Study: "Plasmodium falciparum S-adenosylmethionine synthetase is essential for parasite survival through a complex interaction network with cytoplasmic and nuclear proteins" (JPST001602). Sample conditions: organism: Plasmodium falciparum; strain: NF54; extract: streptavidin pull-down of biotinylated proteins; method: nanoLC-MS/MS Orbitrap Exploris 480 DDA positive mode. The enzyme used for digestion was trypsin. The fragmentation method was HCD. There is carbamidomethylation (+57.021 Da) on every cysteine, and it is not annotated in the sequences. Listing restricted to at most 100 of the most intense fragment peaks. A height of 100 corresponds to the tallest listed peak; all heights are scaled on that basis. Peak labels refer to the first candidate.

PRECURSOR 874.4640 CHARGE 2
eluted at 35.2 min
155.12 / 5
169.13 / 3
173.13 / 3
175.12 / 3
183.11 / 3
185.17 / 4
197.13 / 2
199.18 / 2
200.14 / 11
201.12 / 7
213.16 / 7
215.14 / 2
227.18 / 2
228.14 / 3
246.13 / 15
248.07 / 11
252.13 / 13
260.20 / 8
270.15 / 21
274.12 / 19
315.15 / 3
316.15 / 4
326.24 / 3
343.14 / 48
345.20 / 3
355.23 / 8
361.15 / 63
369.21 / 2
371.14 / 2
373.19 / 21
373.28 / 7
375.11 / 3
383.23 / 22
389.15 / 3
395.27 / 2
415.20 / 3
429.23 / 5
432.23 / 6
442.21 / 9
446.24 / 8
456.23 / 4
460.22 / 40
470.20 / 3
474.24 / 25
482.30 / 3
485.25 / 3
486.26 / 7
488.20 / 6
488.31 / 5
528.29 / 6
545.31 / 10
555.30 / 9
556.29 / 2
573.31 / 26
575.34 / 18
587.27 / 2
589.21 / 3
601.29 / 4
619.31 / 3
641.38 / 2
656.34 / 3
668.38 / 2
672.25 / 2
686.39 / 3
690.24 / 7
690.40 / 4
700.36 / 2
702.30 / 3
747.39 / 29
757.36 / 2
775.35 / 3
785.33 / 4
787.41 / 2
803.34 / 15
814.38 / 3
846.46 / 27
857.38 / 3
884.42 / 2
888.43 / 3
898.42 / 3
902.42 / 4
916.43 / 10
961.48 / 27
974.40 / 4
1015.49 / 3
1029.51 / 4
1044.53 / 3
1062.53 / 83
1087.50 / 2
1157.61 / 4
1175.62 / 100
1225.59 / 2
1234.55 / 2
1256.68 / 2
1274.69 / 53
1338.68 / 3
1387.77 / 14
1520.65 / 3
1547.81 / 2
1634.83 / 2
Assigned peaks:
m/z 260.20: y2 +IK
m/z 373.28: y3 +I
m/z 488.31: y4 +D
m/z 575.34: y5 +S
m/z 747.39: y7 +GD
m/z 846.46: y8 +V
m/z 961.48: y9 +D
m/z 1062.53: y10 +T
m/z 1175.62: y11 +I
m/z 1274.69: y12 +V
m/z 1387.77: y13 +L
m/z 1547.81: y14 +C
m/z 1634.83: y15 +S
m/z 201.12: b2 +IS
m/z 361.15: b3 +C
m/z 474.24: b4 +L
m/z 573.31: b5 +V
m/z 686.39: b6 +I
m/z 1044.53: y10-H2O
m/z 1157.61: y11-H2O
m/z 1256.68: y12-H2O
m/z 183.11: b2-H2O
m/z 343.14: b3-H2O
m/z 456.23: b4-H2O
m/z 555.30: b5-H2O
m/z 668.38: b6-H2O
m/z 173.13: a2
m/z 446.24: a4
m/z 545.31: a5
m/z 185.17: internal LV-CO
m/z 197.13: internal IT-H2O
m/z 199.18: internal II-CO
m/z 213.16: internal LV
m/z 215.14: internal IT
m/z 227.18: internal II
m/z 246.13: internal CL-CO
m/z 248.07: internal SC
m/z 274.12: internal CL
m/z 316.15: internal TDV
m/z 326.24: internal LVI
m/z 373.19: internal CLV
m/z 375.11: internal GDSD
m/z 460.22: internal SCLV
Best candidate: ISCLVITDVGDSDIIK
Est. probability: 0.99
Modifications: only the fixed ones
Elemental formula: C75H130N18O27S
Monoisotopic mass: 1746.9074 Da
Share of listed intensity explained: 73%